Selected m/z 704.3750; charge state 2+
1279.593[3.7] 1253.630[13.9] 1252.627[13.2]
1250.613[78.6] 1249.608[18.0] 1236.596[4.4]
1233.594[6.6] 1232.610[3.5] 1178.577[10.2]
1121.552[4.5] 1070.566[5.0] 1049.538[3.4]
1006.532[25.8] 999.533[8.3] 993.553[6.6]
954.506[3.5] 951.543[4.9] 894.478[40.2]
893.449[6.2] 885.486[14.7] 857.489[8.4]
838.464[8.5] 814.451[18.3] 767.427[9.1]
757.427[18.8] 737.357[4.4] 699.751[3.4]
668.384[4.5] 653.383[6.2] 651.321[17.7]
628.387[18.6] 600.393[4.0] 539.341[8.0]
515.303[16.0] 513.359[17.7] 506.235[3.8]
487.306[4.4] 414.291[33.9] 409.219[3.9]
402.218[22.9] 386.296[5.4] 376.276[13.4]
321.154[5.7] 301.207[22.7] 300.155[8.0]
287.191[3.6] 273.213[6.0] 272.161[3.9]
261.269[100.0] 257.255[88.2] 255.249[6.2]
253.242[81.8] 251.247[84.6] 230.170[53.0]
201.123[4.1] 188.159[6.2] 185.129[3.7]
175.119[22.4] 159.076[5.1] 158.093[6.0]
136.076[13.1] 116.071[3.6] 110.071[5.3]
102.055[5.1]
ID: (tmt)-GDLLEGANAYR 99%
Modifications: a TMT 6/10/11-plex tag on the N-terminus
Molecular formula: C58[13C]4H99N16[15N]O20
Protein's organism: Mytilus galloprovincialis
Observed mass: 1406.735 Da
Order not fixed by the main ion series: none
Fragment annotation: 102.055: immonium E, 136.076: immonium Y, 158.093: y1-NH3, 175.119: y1, 230.170: whole tag, 287.191: b1, 300.155: int. LEG, 321.154: y2-NH3, 402.218: b2, 409.219: y3, 487.306: a3, 506.235: y4-NH3, 515.303: b3, 600.393: a4, 628.387: b4, 651.321: y6, 757.427: b5, 814.451: b6, 857.489: a7, 885.486: b7, 893.449: y8, 999.533: b8, 1006.532: y9, 1070.566: b9, 1121.552: y10

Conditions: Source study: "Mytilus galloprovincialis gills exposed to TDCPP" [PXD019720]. Organism: Mytilus galloprovincialis. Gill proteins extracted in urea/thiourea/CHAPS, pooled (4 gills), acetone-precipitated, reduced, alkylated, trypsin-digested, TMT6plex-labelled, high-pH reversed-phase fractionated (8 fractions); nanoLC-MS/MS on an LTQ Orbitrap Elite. Sample conditions: run type: fraction series; material: gills; mixed conditions: control, solvent control (acetone) and TDCPP 10 µg/L at 7 and 28 days; extract: high pH reversed-phase peptide fraction; fraction: fraction 3. The peptides come from proteins digested with trypsin. Spectra from LTQ Orbitrap Elite.